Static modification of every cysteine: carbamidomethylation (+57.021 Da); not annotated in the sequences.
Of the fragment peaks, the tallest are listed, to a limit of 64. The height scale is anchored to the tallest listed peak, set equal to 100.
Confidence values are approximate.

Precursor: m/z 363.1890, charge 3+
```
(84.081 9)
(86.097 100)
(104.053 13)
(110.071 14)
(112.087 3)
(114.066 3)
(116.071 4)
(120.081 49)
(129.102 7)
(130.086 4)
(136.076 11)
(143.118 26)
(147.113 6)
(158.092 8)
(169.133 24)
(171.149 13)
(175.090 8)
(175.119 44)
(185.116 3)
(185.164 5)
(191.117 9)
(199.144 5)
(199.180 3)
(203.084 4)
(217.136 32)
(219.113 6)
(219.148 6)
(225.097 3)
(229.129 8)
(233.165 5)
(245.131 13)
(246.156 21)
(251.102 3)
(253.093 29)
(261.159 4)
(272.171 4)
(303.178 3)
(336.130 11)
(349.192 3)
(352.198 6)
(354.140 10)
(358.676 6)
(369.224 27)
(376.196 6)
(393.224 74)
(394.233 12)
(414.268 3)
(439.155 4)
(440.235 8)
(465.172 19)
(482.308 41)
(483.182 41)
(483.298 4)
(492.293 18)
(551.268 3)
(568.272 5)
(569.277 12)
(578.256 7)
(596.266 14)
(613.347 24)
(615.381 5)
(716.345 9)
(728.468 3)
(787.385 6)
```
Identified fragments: y1 175.119, y2 246.156, y3 393.224, y4 492.293, b2 253.093, b3 354.140, b4 483.182, b5 596.266, y1-NH3 158.092, y2-NH3 229.129, y3-NH3 376.196, b3-H2O 336.130, b4-H2O 465.172, b5-H2O 578.256, a2 225.097, a5 568.272, int FA-CO 191.117, int FA 219.113, imm L/I 86.097, imm H 110.071, imm R-NH3 112.087, imm F 120.081
Top hit: DHTEIVFAR - very strong, 99%
Modifications: none
Calculated monoisotopic mass: 1086.5458 Da
Error: -0.6 ppm
Intensity explained: 56%
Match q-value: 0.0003
Protein match: Sodium/potassium-transporting ATPase subunit alpha-2 (Atp1a2, Q6PIE5)
Position in protein: 681-689
Precursor neutral mass: 1086.545 Da

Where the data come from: The sample was prepared from Mus musculus. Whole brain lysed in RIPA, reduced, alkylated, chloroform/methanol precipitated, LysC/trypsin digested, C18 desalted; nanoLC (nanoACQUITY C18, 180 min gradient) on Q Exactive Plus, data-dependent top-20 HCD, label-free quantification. Sample conditions: material: whole brain; genotype: wild type (Grb2 fl/fl control). Proteins were digested with trypsin. Instrument: Q Exactive Plus, HCD.